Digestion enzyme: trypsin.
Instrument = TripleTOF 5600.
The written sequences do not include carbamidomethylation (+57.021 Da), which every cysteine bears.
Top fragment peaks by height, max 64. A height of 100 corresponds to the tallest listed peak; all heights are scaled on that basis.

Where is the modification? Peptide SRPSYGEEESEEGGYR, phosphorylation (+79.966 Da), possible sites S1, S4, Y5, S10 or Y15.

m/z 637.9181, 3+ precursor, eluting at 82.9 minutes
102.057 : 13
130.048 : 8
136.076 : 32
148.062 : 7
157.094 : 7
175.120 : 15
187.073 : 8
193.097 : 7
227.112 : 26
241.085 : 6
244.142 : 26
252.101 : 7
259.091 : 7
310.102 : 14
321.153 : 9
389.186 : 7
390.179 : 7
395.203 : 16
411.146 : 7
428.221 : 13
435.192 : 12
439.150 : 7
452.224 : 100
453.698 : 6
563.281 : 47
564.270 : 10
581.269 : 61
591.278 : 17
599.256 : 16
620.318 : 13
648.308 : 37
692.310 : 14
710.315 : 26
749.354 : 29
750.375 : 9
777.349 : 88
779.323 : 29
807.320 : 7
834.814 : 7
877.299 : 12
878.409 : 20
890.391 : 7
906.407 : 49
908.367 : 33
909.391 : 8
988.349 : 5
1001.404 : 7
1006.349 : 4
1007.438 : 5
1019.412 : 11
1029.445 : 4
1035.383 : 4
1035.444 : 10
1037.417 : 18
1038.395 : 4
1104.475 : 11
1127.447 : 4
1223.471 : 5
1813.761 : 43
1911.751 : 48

S10, not Y5, is consistent with b6 at 648.308, b7 at 777.349 and b8 at 906.407. It is S10, and not Y15, that fits y4 at 452.224, y5 at 581.269 and y6 at 710.315. There is a fit between b6 at 648.308, b7 at 777.349 and b8 at 906.407 and S10, and none between b6 at 648.308, b7 at 777.349 and b8 at 906.407 and S4. The site of modification is S10; the peptide is SRPSYGEEES(+79.97)EEGGYR.

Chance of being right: 0.99
Assignments: y4 (452.224) | b7 (777.349) | y5 (581.269) | b8 (906.407) | b6 (648.308) | y8-H3PO4 (908.367) | imm. Y (136.076) | y7-H3PO4 (779.323) | a7 (749.354) | y6 (710.315) | b2-NH3 (227.112) | b2 (244.142) | y9-H3PO4 (1037.417) | b5 (591.278) | y3 (395.203) | y1 (175.120) | y6-H2O (692.310) | b4 (428.221) | a6 (620.318) | y4-NH3 (435.192) | y7 (877.299) | b10-H3PO4 (1104.475) | b9 (1035.444) | y2-NH3 (321.153) | b7++ (389.186) | y14++ (834.814) | y7++ (439.150) | EE internal (259.091) | b8++ (453.698) | y8-H2O (988.349) | a9 (1007.438) | y11-H3PO4 (1223.471) | y8 (1006.349)